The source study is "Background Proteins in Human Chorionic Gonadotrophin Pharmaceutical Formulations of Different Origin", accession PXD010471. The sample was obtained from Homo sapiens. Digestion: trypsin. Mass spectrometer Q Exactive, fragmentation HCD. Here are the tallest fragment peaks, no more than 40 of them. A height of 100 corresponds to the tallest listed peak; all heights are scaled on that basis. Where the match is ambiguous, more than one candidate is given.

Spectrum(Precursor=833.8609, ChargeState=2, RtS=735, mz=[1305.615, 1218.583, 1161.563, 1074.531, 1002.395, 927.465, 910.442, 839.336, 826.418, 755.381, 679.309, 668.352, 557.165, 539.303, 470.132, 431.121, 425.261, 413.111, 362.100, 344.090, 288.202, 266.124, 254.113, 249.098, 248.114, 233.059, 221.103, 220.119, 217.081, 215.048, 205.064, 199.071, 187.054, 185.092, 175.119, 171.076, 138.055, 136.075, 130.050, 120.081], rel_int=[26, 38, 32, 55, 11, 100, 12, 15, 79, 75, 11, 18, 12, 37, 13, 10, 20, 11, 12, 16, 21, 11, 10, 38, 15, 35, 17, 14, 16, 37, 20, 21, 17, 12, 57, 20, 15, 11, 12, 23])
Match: ECESGSFTASENHLR - 0.99
Explained intensity: 74%; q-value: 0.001; Source protein: Tumor necrosis factor receptor superfamily member 1A (TNFRSF1A, P19438); Protein's organism: Homo sapiens
Peak assignments:
  120.081 immonium F
  175.119 y1
  199.071 int. ES-H2O
  205.064 a2
  215.048 b2-H2O
  217.081 int. ES
  233.059 b2
  288.202 y2
  344.090 b3-H2O
  362.100 b3
  425.261 y3
  431.121 b4-H2O
  539.303 y4
  668.352 y5
  755.381 y6
  826.418 y7
  910.442 y8-NH3
  927.465 y8
  1074.531 y9
  1161.563 y10
  1218.583 y11
  1305.615 y12